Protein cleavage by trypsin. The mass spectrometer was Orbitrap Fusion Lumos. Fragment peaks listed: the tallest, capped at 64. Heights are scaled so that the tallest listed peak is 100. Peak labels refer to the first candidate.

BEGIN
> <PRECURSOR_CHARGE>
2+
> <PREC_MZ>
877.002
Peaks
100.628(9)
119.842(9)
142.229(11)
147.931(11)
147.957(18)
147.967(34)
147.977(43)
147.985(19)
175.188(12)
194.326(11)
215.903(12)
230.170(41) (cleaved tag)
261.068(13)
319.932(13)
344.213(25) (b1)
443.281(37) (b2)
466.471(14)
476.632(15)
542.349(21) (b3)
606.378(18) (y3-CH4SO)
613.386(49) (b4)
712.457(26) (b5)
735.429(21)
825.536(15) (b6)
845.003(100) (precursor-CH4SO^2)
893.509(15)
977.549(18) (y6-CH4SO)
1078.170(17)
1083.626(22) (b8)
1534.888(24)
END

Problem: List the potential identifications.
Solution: [+229.1629]-NVVAVLEEFM[+15.9949]K[+229.1629]
Match probability: 99%

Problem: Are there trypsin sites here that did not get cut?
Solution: Zero.